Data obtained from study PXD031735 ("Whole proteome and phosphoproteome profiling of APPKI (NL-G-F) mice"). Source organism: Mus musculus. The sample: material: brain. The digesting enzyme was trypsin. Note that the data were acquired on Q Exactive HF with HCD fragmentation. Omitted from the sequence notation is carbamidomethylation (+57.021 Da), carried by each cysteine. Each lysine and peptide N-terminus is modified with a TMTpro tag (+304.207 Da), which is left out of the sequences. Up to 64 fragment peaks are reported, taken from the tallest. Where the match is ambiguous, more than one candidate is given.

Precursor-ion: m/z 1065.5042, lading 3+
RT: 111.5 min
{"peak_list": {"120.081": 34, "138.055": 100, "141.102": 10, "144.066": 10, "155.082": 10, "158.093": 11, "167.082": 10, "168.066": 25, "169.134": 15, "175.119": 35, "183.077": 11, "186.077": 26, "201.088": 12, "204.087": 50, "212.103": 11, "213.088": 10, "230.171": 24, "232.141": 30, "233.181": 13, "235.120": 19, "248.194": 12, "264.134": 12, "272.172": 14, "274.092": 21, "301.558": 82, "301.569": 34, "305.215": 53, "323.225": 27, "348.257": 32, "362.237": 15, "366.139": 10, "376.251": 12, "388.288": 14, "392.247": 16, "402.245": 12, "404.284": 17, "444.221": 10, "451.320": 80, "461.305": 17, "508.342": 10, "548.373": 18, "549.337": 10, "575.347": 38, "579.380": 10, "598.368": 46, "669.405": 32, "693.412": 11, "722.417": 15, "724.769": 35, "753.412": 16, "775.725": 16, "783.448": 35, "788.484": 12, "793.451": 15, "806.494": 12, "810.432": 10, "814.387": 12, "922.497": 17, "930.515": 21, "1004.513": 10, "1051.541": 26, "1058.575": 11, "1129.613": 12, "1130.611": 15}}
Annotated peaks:
175.12,y1 +R
402.25,y3 +IN
598.37,y5 +PV
669.41,y6 +A
783.45,y7 +N
930.52,y8 +F
1058.58,y10 +GA
1129.61,y11 +A
158.09,y1-NH3
120.08,imm F
305.22,cleaved tag
1130.61,y11 M+1
Interpretation: PMRSDSENGEEEEAAEAGAFNAPVINR
Certainty: very likely
Other possibilities: -
Elemental formula: C126[13C]7H209N37[15N]2O50S; Calculated mass: 3193.4907 Da; Error: +0.0 ppm; Intensity explained: 22%; Source protein: cAMP-dependent protein kinase type II-beta regulatory subunit (Prkar2b, P31324); Taxon: Mus musculus; Order not fixed by the main ion series: P1-E16, G18-A19, P23-V24, I25-N26